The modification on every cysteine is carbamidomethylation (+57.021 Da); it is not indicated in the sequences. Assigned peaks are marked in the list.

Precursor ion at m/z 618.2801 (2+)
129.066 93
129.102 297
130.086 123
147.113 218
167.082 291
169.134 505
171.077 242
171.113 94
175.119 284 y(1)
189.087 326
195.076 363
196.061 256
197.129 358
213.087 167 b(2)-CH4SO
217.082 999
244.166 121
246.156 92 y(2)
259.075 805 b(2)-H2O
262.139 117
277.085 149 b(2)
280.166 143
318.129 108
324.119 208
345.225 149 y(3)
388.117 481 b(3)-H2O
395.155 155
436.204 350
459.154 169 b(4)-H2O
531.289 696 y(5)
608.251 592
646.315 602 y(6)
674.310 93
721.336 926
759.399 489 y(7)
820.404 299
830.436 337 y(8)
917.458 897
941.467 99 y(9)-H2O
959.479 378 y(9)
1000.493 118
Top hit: EM[Oxidation]EALDGEVAR
Probability correct: 99%
Molecular formula: C49H82N14O21S | Precursor error: -3.5 ppm | Share of listed intensity explained: 37% | From protein: Protein C10 (SFRICE_036506, A0A2H1X1I5) | Residues: 83-93 | Organism: Spodoptera frugiperda | Order not fixed by the main ion series: E1-M2, G7-E8

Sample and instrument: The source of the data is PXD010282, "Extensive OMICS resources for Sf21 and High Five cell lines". Organisms in this study: Spodoptera frugiperda and Trichoplusia ni. Experimental condition: strain: Sf21; material: cells; extract: tryptic peptides, high pH reversed-phase prefractionated; method: MaxQuant Andromeda peak list, HCD FTMS. The peptides result from digestion with trypsin. Processing: isotope clusters collapsed and converted to charge 1; other peaks left as measured.